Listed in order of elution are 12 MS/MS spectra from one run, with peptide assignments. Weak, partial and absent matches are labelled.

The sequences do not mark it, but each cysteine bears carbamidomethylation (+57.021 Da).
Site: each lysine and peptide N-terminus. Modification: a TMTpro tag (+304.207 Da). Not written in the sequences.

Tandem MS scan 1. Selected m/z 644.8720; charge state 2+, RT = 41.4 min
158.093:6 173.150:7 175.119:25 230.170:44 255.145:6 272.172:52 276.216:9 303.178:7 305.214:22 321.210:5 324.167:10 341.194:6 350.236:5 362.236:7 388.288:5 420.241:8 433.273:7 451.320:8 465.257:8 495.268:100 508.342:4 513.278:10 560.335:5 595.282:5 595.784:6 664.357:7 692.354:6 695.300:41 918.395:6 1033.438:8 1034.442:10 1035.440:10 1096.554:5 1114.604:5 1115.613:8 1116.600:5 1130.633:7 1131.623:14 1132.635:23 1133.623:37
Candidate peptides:
* GTSNSSK [medium, 75%]
Neutral mass: 1287.729 Da
Marked peaks: 305.214 tag ion, 362.236 b1, 451.320 y1, 664.357 b4

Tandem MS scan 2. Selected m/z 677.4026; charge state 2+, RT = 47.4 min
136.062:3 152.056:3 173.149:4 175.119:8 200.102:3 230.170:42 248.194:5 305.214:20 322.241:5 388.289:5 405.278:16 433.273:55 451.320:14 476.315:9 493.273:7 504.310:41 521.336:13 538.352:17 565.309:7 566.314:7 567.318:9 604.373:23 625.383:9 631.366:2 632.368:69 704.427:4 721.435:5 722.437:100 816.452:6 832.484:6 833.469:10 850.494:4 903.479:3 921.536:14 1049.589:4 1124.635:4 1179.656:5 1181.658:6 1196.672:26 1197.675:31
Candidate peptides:
* QAQPSSK [high, 99%]
Chemical formula: C46[13C]14H102N12[15N]4O18
Backbone bonds with an ion: 6 of 6
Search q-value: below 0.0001
From protein: Protein LSM14 homolog B (LSM14B, Q9BX40)
Neutral mass: 1352.791 Da
Marked peaks: 200.102 int(AQ), 305.214 tag ion, 405.278 a1, 433.273 b1, 451.320 y1, 476.315 a2, 504.310 b2, 538.352 y2, 604.373 a3, 625.383 y3, 632.368 b3, 704.427 y4-H2O, 722.437 y4, 816.452 b5, 832.484 y5-H2O, 833.469 y5-NH3, 850.494 y5, 903.479 b6, 921.536 y6

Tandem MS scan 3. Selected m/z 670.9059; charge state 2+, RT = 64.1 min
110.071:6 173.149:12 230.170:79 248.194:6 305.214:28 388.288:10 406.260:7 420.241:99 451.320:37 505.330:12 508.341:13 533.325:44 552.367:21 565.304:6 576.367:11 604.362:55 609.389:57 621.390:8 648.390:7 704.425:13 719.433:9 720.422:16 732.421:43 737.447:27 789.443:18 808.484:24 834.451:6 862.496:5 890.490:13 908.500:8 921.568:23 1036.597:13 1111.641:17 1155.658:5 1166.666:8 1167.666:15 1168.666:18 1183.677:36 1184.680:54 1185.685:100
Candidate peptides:
* DLAQGTK [low, 60%]
* DIAQGTK [low, 40%]
Neutral mass: 1339.797 Da
Marked peaks (top candidate): 305.214 tag ion, 420.241 b1, 451.320 y1, 505.330 a2, 533.325 b2, 552.367 y2, 576.367 a3, 604.362 b3, 609.389 y3, 704.425 a4, 719.433 y4-H2O, 720.422 y4-NH3, 732.421 b4, 737.447 y4, 789.443 b5, 808.484 y5, 862.496 a6, 890.490 b6, 921.568 y6

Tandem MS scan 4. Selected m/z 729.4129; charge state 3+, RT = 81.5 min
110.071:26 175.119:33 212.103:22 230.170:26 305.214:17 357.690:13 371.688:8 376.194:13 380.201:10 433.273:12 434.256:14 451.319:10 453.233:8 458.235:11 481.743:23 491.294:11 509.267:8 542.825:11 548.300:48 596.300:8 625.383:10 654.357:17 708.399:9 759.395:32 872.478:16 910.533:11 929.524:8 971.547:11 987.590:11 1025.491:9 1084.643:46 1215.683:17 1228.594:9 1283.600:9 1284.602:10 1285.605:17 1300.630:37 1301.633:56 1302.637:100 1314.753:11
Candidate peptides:
* ENPNLVMPPKPADR [high, 99%]
Chemical formula: C84[13C]14H162N22[15N]4O27S
Backbone bonds with an ion: 9 of 13
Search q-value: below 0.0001
From protein: Protein flightless-1 homolog (FLII, Q13045)
Neutral mass: 2185.217 Da
Marked peaks: 175.119 y1, 305.214 tag ion, 434.256 b1, 458.235 y4, 542.825 y7²⁺, 548.300 b2, 759.395 b4, 872.478 b5, 910.533 int(PPKPAD), 971.547 b6, 987.590 y6, 1084.643 y7, 1215.683 y8, 1314.753 y9

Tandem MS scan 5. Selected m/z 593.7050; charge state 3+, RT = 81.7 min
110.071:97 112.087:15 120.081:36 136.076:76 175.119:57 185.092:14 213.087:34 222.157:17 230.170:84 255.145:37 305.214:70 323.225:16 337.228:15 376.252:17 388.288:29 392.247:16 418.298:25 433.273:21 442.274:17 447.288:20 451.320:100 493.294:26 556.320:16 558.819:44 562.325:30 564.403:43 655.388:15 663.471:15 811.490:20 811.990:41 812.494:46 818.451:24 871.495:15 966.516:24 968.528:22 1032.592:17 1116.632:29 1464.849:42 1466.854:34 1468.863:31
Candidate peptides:
* IREGQVEVLK [fairly high, 90%]
Chemical formula: C67[13C]14H141N17[15N]4O22
Backbone bonds with an ion: 4 of 9
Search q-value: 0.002
From protein: Caveolae-associated protein 1 (CAVIN1, Q6NZI2)
Neutral mass: 1778.093 Da
Marked peaks: 112.087 R-NH3 immonium, 305.214 tag ion, 418.298 b1, 451.320 y1, 558.819 b7²⁺, 564.403 y2, 663.471 y3, 871.495 b5-NH3, 1116.632 b7
Looks chimeric with: QSTQTLYVNVAPR, charge 3, m/z 594.33; its peaks: 175.119 y1, 442.274 y4, 556.320 y5, 655.388 y6, 818.451 y7

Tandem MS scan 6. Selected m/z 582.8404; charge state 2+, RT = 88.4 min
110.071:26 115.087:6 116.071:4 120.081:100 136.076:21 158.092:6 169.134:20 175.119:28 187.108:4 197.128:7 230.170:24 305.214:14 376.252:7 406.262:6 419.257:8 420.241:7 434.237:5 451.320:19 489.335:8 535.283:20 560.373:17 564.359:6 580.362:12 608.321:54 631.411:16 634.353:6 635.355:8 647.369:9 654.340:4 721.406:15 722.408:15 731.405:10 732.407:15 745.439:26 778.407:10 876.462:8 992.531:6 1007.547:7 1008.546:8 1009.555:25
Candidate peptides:
* DGLGMIVR [fairly high, 90%]
Chemical formula: C44[13C]7H90N12[15N]2O14S
Backbone bonds with an ion: 4 of 7
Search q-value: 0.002
From protein: Multiple PDZ domain protein (MPDZ, O75970)
Neutral mass: 1163.666 Da
Marked peaks: 158.092 y1-NH3, 175.119 y1, 305.214 tag ion, 420.241 b1, 647.369 b4, 745.439 y7, 778.407 b5
Looks chimeric with: TSDIFGSPVTATSR, charge 3, m/z 581.65; its peaks: 434.237 y4, 535.283 y5, 608.321 b3, 634.353 y6, 721.406 b4, 731.405 y7

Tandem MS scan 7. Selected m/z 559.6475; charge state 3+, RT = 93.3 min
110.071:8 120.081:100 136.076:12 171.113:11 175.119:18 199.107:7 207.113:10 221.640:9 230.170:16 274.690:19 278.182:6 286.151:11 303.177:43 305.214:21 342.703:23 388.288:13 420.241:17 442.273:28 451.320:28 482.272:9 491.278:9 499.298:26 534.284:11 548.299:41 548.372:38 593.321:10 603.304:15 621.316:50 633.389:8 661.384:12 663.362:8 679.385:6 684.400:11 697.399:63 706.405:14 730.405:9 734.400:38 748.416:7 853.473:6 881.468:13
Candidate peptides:
* DNSLFVPTPVQR [high, 99%]
Chemical formula: C69[13C]7H122N18[15N]2O22
Backbone bonds with an ion: 9 of 11
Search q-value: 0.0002
From protein: Phytanoyl-CoA dioxygenase domain-containing protein 1 (PHYHD1, Q5SRE7)
Neutral mass: 1675.921 Da
Marked peaks: 120.081 F immonium, 171.113 int(PT-CO), 175.119 y1, 199.107 int(PT), 286.151 y2-NH3, 303.177 y2, 305.214 tag ion, 420.241 b1, 482.272 y4-NH3, 499.298 y4, 534.284 b2, 593.321 a3, 603.304 b3-H2O, 621.316 b3, 679.385 y6-H2O, 697.399 y6, 706.405 a4, 734.400 b4, 853.473 a5, 881.468 b5

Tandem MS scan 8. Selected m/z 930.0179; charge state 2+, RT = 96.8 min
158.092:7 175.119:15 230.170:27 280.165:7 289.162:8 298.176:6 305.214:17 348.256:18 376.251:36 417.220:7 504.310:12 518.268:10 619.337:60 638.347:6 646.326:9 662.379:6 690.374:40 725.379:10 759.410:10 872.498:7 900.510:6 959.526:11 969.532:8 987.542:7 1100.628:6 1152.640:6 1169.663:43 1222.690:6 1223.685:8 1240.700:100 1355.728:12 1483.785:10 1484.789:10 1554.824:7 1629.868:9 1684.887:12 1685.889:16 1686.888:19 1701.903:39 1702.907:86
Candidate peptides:
* AQDAPLSLLQTQGGR [high, 99%]
Chemical formula: C73[13C]7H136N22[15N]2O26
Backbone bonds with an ion: 12 of 14
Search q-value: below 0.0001
From protein: Nestin (NES, P48681)
Neutral mass: 1858.021 Da
Marked peaks: 158.092 y1-NH3, 175.119 y1, 280.165 int(PLS-H2O), 289.162 y3, 298.176 int(PLS), 305.214 tag ion, 348.256 a1, 376.251 b1, 417.220 y4, 504.310 b2, 518.268 y5, 619.337 b3, 646.326 y6, 662.379 a4, 690.374 b4, 759.410 y7, 872.498 y8, 900.510 b6, 959.526 y9, 969.532 b7-H2O, 987.542 b7, 1100.628 b8, 1152.640 y11-NH3, 1169.663 y11, 1222.690 y12-H2O, 1223.685 y12-H2O isotope, 1240.700 y12, 1355.728 y13, 1483.785 y14, 1484.789 y14 isotope

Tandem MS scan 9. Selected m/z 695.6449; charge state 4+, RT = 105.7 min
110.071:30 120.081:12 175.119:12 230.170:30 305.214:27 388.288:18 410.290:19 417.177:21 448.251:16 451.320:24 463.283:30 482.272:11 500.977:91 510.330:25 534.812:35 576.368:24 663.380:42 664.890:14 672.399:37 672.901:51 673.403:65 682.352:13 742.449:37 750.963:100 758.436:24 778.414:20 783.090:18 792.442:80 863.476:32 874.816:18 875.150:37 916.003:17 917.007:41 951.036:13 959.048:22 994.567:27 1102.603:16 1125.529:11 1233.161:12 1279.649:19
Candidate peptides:
* GTITDAPGFDPLRDAEVLRK [fairly high, 90%]
Chemical formula: C111[13C]14H205N29[15N]4O37
Backbone bonds with an ion: 8 of 19
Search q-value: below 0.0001
From protein: Annexin A11 (ANXA11, P50995)
Neutral mass: 2778.550 Da
Marked peaks: 120.081 F immonium, 305.214 tag ion, 410.290 y4²⁺, 417.177 int(PGFD), 451.320 y1, 463.283 b2, 482.272 int(DPLR), 500.977 y10³⁺, 510.330 y6²⁺, 576.368 b3, 663.380 y15³⁺, 682.352 int(PLRDAE), 742.449 y10-NH3²⁺, 750.963 y10²⁺, 792.442 b5, 863.476 b6, 959.048 y14²⁺, 994.567 y15²⁺, 1102.603 y17²⁺, 1279.649 b10

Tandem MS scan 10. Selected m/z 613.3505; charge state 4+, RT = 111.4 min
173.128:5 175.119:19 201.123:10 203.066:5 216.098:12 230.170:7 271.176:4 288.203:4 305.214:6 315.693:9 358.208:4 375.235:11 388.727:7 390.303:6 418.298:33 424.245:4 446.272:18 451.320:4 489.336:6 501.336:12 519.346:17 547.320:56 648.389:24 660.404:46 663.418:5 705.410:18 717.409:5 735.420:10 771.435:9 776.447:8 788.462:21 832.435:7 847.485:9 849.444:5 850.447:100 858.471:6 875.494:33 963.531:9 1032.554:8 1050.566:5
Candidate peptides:
* AITDAAMM(ox)AEELKK [low, 45%]
* AITDAAM(ox)MAEELKK [low, 40%]
Neutral mass: 2449.373 Da
Marked peaks (top candidate): 305.214 tag ion, 451.320 y1, 489.336 b2, 663.418 y6²⁺, 705.410 b4, 776.447 b5, 847.485 b6
Looks chimeric with: ITESDLSQLTASIR, charge 3, m/z 613.34; its peaks: 175.119 y1, 288.203 y2, 375.235 y3, 446.272 y4, 519.346 b2, 547.320 y5, 648.389 b3, 660.404 y6, 735.420 b4, 788.462 y7, 850.447 b5, 875.494 y8, 963.531 b6, 1050.566 b7

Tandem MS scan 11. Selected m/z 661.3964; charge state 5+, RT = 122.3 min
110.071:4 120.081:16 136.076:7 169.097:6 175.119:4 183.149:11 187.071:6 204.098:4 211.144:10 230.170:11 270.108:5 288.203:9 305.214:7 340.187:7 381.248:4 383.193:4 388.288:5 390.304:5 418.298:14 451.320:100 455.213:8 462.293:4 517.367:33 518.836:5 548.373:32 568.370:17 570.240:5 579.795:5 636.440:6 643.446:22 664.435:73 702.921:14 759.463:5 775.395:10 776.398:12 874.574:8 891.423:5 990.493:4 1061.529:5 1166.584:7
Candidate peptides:
* AKDIVPGDIVEIAVGDKVPADIR [fairly high, 90%]
Chemical formula: C130[13C]21H255N31[15N]6O43
Backbone bonds with an ion: 7 of 22
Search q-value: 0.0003
From protein: Sarcoplasmic/endoplasmic reticulum calcium ATPase 2 (ATP2A2, P16615)
Neutral mass: 3301.946 Da
Marked peaks: 175.119 y1, 288.203 y2, 305.214 tag ion, 462.293 b3²⁺, 518.836 b4²⁺, 568.370 b5²⁺, 702.921 b8²⁺, 759.463 b9²⁺

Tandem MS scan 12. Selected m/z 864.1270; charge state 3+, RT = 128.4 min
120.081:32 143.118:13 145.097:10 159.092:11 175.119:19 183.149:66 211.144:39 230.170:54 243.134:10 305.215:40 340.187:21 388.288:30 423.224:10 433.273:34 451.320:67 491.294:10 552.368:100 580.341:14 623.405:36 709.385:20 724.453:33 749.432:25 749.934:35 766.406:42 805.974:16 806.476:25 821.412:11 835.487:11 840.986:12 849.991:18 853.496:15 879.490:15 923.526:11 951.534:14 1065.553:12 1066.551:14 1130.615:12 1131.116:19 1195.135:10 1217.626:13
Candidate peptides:
* WNTDSVEEFLSEKLER [low, 60%]
Neutral mass: 2589.359 Da
Marked peaks: 120.081 F immonium, 159.092 W immonium, 175.119 y1, 305.215 tag ion, 491.294 b1, 821.412 b4
Looks chimeric with: QFEGLADKLSFGLEDEPLETATK, charge 4, m/z 863.48; its peaks: 451.320 y1, 552.368 y2, 580.341 b2, 623.405 y3, 709.385 b3, 724.453 y4, 766.406 b4, 853.496 y5, 879.490 b5, 1065.553 b7

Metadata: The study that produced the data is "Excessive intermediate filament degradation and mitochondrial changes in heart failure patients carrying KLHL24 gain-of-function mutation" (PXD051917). This one is from Homo sapiens. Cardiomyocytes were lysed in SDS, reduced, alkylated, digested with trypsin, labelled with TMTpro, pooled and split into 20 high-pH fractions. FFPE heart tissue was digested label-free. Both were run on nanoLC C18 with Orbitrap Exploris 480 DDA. Enzyme used for proteolysis: trypsin. The measurements used Orbitrap Exploris 480 as the mass spectrometer and HCD for fragmentation.